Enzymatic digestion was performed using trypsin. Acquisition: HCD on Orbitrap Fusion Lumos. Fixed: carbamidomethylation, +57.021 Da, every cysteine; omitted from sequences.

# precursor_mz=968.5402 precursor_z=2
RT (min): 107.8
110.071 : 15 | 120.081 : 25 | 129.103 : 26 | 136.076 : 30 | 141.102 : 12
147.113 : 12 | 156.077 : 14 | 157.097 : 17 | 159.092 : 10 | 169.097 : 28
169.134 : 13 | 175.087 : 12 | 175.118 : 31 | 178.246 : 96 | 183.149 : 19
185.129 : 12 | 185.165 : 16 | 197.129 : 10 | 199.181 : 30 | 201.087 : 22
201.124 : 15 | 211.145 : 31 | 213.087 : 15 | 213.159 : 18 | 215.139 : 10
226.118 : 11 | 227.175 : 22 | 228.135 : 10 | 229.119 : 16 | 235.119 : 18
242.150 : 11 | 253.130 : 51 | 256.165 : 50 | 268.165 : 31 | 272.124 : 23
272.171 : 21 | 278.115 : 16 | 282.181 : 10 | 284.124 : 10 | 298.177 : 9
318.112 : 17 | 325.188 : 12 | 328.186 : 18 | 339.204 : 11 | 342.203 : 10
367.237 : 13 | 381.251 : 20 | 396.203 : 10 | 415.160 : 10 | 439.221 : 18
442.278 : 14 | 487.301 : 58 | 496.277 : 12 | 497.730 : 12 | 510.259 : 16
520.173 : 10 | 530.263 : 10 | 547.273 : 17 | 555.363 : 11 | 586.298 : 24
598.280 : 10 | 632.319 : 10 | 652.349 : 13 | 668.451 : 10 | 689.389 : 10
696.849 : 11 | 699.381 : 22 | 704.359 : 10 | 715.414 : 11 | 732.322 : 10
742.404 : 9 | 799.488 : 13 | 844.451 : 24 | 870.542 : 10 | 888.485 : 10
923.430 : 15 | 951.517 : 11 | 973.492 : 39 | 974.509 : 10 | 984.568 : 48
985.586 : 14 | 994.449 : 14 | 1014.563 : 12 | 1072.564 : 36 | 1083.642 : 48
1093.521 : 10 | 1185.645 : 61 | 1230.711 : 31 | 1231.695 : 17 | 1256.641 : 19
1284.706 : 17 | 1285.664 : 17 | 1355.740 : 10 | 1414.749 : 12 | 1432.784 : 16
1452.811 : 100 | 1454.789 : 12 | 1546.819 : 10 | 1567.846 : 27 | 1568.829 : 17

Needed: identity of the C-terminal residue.
R, arginine.

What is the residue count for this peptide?
It contains 19 residues.

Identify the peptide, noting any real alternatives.
GVVLDPAVLVEELDGLAAR
Match confidence: almost certain

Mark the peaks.
y14 at 1452.811 | y11 at 1185.645 | y5 at 487.301 | b3 at 256.165 | y9 at 973.492 | y10 at 1072.564 | internal-PAV at 268.165 | y1 at 175.118 | y15 at 1567.846 | a2 at 129.103 | y8 at 844.451 | internal-PAVL at 381.251 | internal-VLD at 328.186 | y12 at 1284.706 | b2 at 157.097 | internal-GLA at 242.150 | y7 at 715.414 | internal-DPA at 284.124 | internal-LVE at 342.203 | y13 at 1355.740